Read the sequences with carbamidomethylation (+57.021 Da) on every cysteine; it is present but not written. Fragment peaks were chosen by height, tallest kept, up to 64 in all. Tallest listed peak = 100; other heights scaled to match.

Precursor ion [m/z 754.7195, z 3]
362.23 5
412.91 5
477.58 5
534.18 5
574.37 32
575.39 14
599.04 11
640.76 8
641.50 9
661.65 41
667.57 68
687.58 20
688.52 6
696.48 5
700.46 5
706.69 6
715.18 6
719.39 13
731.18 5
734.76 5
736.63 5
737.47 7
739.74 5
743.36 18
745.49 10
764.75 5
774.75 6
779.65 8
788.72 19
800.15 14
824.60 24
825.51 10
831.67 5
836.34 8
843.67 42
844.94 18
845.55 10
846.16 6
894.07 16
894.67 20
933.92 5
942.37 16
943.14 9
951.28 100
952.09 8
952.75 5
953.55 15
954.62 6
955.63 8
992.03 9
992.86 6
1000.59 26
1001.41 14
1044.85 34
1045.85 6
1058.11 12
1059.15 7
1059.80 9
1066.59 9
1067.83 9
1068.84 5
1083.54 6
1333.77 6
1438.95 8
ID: no confident match
Observed mass: 2261.137 Da

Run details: Organism of origin: Mus musculus. Conditions of this sample: run type: fraction series; material: brain; extract: whole proteome, in-gel tryptic digest; fraction: 3. Proteins were proteolysed with trypsin. Instrument: LTQ Orbitrap; fragmentation: CID. Fragments were measured at unit resolution, so match them within 0.5 m/z.